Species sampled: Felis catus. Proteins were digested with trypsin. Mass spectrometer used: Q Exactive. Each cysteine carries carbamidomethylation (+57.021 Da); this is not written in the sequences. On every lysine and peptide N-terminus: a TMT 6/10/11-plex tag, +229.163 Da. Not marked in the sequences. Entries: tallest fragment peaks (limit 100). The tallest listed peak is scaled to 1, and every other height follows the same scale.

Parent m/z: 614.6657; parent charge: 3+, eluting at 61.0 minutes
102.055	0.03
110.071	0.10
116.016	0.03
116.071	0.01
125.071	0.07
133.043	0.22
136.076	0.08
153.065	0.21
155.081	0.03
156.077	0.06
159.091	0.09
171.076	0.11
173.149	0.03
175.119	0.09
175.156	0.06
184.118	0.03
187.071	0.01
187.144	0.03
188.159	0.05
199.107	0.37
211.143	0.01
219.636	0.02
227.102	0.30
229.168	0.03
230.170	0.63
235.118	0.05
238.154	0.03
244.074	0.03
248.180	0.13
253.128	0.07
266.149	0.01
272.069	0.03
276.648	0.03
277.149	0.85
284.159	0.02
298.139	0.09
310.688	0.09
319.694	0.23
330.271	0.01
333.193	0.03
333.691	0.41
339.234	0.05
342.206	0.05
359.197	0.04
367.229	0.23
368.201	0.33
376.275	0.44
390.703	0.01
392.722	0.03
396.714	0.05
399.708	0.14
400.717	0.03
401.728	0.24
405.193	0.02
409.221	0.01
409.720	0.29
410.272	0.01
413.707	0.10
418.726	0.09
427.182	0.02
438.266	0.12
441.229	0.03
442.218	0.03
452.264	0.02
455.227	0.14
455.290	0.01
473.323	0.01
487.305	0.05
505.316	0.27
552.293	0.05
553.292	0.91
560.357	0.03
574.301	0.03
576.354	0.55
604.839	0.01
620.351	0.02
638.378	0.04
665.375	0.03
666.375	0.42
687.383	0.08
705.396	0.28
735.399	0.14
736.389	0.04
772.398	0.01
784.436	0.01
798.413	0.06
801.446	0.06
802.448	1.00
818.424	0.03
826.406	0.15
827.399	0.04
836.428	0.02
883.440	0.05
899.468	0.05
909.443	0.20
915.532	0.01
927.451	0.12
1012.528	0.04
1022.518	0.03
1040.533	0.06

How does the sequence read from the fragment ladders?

The neutral mass calculated from the precursor m/z 614.6657 and charge 3+ is 1840.975 Da.

y series, read from the C-terminus, starting from water plus a proton (19.018):
y1 376.275: +357.257 = K(+229.16)
y2 505.316: +129.041 = E
y3 576.354: +71.038 = A
y4 705.396: +129.042 = E
y5 802.448: +97.052 = P
y6 915.532: +113.084 = L/I
Spacing between the final y ion and MH+: 926.45 = residues not identified by this step

b ions in order from the N-terminus, measured from a proton (1.007):
b1 367.229: +366.222 = H with the terminal +229.16
b2 438.266: +71.037 = A
b3 553.292: +115.026 = D
b4 666.375: +113.083 = L/I
b5 826.406: +160.031 = C(+57.02)
b6 927.451: +101.045 = T
b7 1040.533: +113.082 = L/I

With a calculated mass of 1840.976 Da, HADLCTLPEAEK is the matched peptide. The mass differences alone cannot distinguish L from I.

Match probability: 0.99
What each peak is:
102.055	Imm-E
110.071	Imm-H
133.043	Imm-C(cam)
184.118	b1^2+
187.071	internal AD
199.107	internal PE-CO
211.143	internal LP
219.636	b2^2+
227.102	internal PE
230.170	intact tag
277.149	b3^2+
298.139	internal PEA
333.691	b4^2+
339.234	a1
367.229	b1
376.275	y1
392.722	y5-H2O^2+
401.728	y5^2+
410.272	a2
413.707	b5^2+
427.182	internal PEAE
438.266	b2
455.227	b6-H2O^2+
487.305	y2-H2O
505.316	y2
553.292	b3
576.354	y3
638.378	a4
666.375	b4
687.383	y4-H2O
705.396	y4
784.436	y5-H2O
798.413	a5
802.448	y5
826.406	b5
909.443	b6-H2O
915.532	y6
927.451	b6
1022.518	b7-H2O
1040.533	b7